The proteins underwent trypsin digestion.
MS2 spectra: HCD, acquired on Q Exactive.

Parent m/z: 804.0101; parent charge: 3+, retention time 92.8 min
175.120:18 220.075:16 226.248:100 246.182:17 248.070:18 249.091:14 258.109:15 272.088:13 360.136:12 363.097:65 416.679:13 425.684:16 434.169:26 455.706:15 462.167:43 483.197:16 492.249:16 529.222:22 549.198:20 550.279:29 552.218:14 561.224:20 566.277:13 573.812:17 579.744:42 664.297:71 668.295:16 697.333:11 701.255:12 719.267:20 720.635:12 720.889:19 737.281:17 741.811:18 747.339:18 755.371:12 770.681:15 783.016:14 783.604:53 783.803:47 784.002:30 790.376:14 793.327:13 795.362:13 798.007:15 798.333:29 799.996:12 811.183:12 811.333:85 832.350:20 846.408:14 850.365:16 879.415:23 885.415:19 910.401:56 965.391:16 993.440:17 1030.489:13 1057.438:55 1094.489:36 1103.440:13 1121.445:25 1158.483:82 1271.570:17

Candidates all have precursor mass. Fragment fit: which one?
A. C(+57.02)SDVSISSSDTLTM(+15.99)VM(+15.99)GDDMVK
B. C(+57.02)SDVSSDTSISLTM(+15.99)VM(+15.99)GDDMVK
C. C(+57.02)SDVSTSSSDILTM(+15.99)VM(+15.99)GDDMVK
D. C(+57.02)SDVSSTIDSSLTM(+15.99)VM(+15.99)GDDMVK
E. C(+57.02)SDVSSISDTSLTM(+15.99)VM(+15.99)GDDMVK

Answer: D
Ion types: b and y; matched: 15 for A, 15 for B, 16 for C, 18 for D and 15 for E.

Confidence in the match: very strong
Fragment ions: 220.075 is a2, 246.182 is y2, 248.070 is b2, 249.091 is int(TM(+15.99)), 363.097 is b3, 434.169 is a4, 455.706 is y8²⁺, 462.167 is b4, 492.249 is y4, 529.222 is y9²⁺, 549.198 is b5, 579.744 is y10²⁺, 664.297 is y6, 719.267 is b7-H2O, 737.281 is b7, 747.339 is y7-CH4SO, 793.327 is y7-H2O, 798.007 is precursor-H2O³⁺, 798.333 is precursor-NH3³⁺, 811.333 is y7, 832.350 is b8-H2O, 846.408 is y8-CH4SO, 850.365 is b8, 910.401 is y8, 965.391 is b9, 993.440 is y9-CH4SO, 1057.438 is y9, 1094.489 is y10-CH4SO, 1121.445 is b11-H2O, 1158.483 is y10, 1271.570 is y11